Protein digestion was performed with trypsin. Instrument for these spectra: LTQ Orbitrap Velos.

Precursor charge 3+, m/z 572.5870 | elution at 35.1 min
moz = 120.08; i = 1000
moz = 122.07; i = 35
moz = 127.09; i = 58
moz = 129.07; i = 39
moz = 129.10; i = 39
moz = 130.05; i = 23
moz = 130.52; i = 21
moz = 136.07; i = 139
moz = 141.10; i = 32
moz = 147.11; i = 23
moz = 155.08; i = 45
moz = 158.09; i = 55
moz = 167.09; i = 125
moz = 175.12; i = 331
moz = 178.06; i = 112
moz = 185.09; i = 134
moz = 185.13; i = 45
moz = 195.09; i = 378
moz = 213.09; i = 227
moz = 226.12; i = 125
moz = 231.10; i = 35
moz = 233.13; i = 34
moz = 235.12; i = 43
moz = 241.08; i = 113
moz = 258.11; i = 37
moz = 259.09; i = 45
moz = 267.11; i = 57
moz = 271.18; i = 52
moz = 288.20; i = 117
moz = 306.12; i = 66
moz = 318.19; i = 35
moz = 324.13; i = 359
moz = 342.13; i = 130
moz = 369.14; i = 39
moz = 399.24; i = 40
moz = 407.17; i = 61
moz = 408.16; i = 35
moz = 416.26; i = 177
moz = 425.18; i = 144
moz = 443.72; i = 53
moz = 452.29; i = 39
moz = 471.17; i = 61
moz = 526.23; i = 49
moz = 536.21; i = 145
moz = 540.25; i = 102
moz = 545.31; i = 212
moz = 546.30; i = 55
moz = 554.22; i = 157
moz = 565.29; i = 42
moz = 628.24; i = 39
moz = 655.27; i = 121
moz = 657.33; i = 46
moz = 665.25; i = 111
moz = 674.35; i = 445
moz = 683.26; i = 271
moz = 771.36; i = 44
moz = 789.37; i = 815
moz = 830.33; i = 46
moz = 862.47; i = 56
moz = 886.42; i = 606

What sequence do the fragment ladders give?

Given a precursor m/z of 572.5870 and a charge of 3+, the neutral mass equals 1714.739 Da.

y series, C-terminal end first, starting from the mass of water plus a proton (19.018):
y1 175.12: +156.10 = R
y2 288.20: +113.08 = L/I
y3 416.26: +128.06 = Q
y4 545.31: +129.05 = E
y5 674.35: +129.04 = E
y6 789.37: +115.02 = D
y7 886.42: +97.05 = P
Intact peptide (MH+) less the final y ion: 829.33 = an open gap

b ladder from the N-terminus, baseline proton = 1.007:
b2 195.09: +194.08 = a gap, perhaps G + H
b3 324.13: +129.04 = E
b4 425.18: +101.05 = T
b5 554.22: +129.04 = E
b6 683.26: +129.04 = E
b7 830.33: +147.07 = F

These steps get as far as [194.08]ETEEFPDEEQLR, leaving the gaps open. Read L as L or I.

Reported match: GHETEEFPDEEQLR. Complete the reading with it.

GH weighs 194.080, for the gap of 194.08.
Its calculated mass is 1714.743 Da, and the precursor gives 1714.739.

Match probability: 0.99
What each peak is: 120.08: imm(F), 158.09: y1-NH3, 167.09: a2, 175.12: y1, 185.09: internal-PD-CO, 195.09: b2, 213.09: internal-PD, 231.10: internal-ET, 241.08: internal-EE-H2O, 258.11: internal-EQ, 259.09: internal-EE, 267.11: internal-HE, 271.18: y2-NH3, 288.20: y2, 306.12: b3-H2O, 324.13: b3, 342.13: internal-PDE, 399.24: y3-NH3, 407.17: b4-H2O, 416.26: y3, 425.18: b4, 443.72: y7++, 471.17: internal-PDEE, 536.21: b5-H2O, 545.31: y4, 554.22: b5, 655.27: a6, 665.25: b6-H2O, 674.35: y5, 683.26: b6, 771.36: y6-H2O, 789.37: y6, 830.33: b7, 886.42: y7